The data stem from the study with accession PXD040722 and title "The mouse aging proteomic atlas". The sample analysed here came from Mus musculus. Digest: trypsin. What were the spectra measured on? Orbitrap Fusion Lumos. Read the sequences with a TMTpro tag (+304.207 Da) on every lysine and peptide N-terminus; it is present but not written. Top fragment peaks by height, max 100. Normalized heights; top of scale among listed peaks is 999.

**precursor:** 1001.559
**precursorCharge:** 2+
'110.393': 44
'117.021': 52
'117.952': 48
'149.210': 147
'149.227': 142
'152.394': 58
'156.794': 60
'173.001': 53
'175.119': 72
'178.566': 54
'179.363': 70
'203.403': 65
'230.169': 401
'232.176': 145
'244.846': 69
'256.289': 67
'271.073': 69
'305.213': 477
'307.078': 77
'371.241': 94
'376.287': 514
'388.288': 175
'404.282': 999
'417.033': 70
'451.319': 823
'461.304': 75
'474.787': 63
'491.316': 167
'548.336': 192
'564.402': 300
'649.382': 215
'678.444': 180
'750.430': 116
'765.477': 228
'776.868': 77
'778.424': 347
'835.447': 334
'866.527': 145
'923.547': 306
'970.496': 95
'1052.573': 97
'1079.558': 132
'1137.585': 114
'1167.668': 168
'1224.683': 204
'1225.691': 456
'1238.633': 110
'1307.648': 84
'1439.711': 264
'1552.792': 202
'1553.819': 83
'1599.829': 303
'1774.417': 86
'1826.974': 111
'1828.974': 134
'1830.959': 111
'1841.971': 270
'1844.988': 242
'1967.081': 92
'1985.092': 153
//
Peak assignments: 451.319 is y1+ +K, 564.402 is y2+ +I, 678.444 is y3+ +N, 765.477 is y4+ +S, 866.527 is y5+ +T, 923.547 is y6+ +G, 1167.668 is y8+ +PF, 1224.683 is y9+ +G, 404.282 is b1+ +V, 491.316 is b2+ +S, 548.336 is b3+ +G, 649.382 is b4+ +T, 778.424 is b5+ +E, 835.447 is b6+ +G, 1079.558 is b8+ +PF, 376.287 is a1+, 750.430 is a5+, 305.213 is tag ion
Possible sequences:
  VSGTEGPFGTSNIK (secure)
Modifications: only the fixed ones
Formula: C76[13C]14H146N18[15N]4O28
Monoisotopic mass: 2001.1028 Da
Backbone bonds with an ion: 12 of 13
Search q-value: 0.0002
From protein: Nischarin (Nisch, Q80TM9)
Precursor neutral mass: 2001.103 Da